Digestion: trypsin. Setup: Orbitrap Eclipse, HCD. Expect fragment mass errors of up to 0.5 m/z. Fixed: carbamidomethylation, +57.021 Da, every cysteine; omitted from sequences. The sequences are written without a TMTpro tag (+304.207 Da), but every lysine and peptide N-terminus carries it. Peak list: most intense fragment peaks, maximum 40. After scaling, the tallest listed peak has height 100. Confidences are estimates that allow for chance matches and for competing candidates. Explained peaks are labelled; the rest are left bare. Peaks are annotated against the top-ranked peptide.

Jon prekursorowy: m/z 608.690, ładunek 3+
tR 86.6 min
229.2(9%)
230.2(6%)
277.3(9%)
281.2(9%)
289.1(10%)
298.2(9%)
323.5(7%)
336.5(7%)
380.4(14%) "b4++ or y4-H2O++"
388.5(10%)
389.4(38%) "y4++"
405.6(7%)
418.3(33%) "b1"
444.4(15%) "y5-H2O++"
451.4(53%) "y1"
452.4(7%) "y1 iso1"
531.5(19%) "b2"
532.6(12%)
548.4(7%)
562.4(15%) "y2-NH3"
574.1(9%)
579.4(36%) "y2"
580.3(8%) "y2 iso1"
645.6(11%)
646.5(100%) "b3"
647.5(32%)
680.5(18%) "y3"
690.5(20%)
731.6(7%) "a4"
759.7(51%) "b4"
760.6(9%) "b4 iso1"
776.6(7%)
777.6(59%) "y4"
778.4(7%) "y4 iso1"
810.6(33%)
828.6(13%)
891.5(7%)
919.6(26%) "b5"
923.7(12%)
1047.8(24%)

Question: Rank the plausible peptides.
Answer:
  LIDLCQPTQK 99%

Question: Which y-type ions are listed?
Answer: y1, y2, y3 and y4.

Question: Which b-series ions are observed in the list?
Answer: b1, b2, b3, b4 and b5.

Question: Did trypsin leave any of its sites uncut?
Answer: Zero.